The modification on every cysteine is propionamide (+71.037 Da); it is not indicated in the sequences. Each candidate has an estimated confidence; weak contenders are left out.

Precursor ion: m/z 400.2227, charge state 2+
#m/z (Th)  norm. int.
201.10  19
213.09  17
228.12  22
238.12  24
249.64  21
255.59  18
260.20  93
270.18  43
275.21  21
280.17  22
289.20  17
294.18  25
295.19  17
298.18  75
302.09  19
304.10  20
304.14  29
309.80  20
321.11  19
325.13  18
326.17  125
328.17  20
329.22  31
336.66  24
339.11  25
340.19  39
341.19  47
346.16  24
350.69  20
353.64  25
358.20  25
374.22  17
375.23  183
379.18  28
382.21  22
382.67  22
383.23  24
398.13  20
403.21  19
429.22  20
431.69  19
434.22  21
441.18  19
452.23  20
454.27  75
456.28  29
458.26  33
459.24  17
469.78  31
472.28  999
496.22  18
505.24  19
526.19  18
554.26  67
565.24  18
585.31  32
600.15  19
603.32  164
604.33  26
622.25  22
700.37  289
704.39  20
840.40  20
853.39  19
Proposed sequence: VPMPDLK, probability 98%
Mass error: -0.1 ppm
Backbone bonds with an ion: 5 of 6
Protein: Microtubule-associated protein tau (MAPT, P10636)
Peak assignments: 213.09 = int. PD, 260.20 = y2, 326.17 = int. PDL, 328.17 = b3, 350.69 = y6^2, 358.20 = y3-17, 375.23 = y3, 441.18 = int. PMPD, 454.27 = y4-18, 472.28 = y4, 554.26 = int. PMPDL, 585.31 = y5-18, 603.32 = y5, 700.37 = y6

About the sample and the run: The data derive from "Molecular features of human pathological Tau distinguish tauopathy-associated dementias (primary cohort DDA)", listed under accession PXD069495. Sample species: Homo sapiens. Recorded for this sample: material: cerebral cortex; clinical group: Alzheimer disease; extract: sarkosyl-insoluble fraction. The sample was digested using trypsin. Source instrument: timsTOF Pro.